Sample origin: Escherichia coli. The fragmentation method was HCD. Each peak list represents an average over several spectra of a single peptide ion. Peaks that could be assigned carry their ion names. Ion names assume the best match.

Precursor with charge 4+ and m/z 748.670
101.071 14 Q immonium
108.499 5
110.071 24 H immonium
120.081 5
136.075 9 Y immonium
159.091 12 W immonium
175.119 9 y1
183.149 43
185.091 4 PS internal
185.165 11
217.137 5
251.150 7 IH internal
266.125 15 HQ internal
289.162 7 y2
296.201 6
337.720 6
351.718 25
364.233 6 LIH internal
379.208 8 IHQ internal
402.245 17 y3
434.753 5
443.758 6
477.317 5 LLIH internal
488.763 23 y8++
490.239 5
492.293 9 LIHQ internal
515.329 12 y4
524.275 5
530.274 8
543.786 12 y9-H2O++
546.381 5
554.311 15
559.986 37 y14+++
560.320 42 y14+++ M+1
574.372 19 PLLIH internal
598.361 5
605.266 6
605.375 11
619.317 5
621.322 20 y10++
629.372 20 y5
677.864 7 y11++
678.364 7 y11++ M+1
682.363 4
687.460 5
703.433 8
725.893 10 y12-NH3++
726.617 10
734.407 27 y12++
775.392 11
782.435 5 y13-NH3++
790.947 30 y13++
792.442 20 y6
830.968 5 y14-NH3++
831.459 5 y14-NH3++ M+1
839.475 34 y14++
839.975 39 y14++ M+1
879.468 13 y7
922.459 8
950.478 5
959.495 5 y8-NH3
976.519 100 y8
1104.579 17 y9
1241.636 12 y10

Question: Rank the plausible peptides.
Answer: M[+15.9949]VELLREWKIPLLIHQPSYNLLNR
Certainty: 85%
Competing matches: MVELLREW[+15.9949]KIPLLIHQPSYNLLNR [15%]

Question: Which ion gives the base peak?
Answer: The peak at m/z 976.519 is the ion y8, which here means the last 8 residues (PSYNLLNR), charge 1+.

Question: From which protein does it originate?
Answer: L-glyceraldehyde 3-phosphate reductase (gpr, Q46851), residues 178 to 201.